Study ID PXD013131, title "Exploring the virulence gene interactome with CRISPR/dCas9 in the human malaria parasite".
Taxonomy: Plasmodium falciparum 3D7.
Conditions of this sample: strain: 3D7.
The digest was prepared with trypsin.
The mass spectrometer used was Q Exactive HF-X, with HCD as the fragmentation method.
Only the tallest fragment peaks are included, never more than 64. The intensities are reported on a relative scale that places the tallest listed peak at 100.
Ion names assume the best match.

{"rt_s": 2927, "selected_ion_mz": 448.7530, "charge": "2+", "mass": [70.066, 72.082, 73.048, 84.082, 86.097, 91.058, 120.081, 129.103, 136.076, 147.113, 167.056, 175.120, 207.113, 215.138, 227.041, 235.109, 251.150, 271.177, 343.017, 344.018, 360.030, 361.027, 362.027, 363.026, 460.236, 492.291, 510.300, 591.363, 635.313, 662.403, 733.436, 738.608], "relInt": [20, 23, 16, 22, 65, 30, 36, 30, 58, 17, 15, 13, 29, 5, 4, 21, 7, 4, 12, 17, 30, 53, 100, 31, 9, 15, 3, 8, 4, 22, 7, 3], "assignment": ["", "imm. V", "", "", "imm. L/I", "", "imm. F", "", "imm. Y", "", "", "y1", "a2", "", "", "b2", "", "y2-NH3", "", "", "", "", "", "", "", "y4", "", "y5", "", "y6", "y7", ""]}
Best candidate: YAAVGFIR
Conf.: confident, 99%
Modified residues: none
Chemical formula: C43H65N11O10
Precursor error: -0.2 ppm
Matched intensity: 41%
Bonds covered: 5 of 7
Order not shown by the fragments: G5-I7